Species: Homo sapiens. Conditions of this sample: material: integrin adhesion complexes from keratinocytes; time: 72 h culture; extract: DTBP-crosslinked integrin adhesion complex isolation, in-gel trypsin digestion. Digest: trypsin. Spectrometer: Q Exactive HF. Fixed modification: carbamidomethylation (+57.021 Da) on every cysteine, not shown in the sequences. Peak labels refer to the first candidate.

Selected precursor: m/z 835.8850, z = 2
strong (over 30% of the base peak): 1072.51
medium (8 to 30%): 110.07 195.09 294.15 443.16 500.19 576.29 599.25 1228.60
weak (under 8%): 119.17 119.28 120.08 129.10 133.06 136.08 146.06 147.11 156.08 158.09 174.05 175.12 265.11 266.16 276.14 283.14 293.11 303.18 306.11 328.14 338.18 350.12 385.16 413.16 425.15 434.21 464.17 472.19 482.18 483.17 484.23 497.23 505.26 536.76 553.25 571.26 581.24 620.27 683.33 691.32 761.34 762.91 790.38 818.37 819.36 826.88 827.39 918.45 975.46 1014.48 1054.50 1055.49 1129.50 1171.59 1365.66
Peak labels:
* 175.12 = y1 +R
* 303.18 = y3 +AG
* 434.21 = y4 +M
* 505.26 = y5 +A
* 576.29 = y6 +A
* 691.32 = y7 +D
* 790.38 = y8 +V
* 918.45 = y9 +Q
* 975.46 = y10 +G
* 1072.51 = y11 +P
* 536.76 = y11++
* 1171.59 = y12 +V
* 1228.60 = y13 +G
* 1365.66 = y14 +H
* 683.33 = y14++
* 306.11 = b2 +DW(+3.99)
* 443.16 = b3 +H
* 500.19 = b4 +G
* 599.25 = b5 +V
* 158.09 = y1-NH3
* 1054.50 = y11-H2O
* 1055.49 = y11-NH3
* 425.15 = b3-H2O
* 482.18 = b4-H2O
* 581.24 = b5-H2O
* 472.19 = a4
* 571.26 = a5
* 826.88 = precursor-H2O++
* 195.09 = int. HG
* 283.14 = int. PGQ
* 294.15 = int. HGV
* 328.14 = int. W(+3.99)H
* 385.16 = int. W(+3.99)HG
* 497.23 = int. PGQVD
* 110.07 = H immonium
* 827.39 = precursor-H2O++ iso1
Top candidate: DW(+3.99)HGVPGQVDAAMAGR (probable, 90%)
Elemental formula: C70H107N23O23S
Calculated mass: 1669.7631 Da
Mass error: -4.6 ppm
Bond coverage: 13 of 15
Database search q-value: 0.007
Protein match: Vitronectin (VTN, P04004)
Protein positions: 338-353
Observed mass: 1669.755 Da
Residues whose order the peaks leave open: D1-W2, A14-G15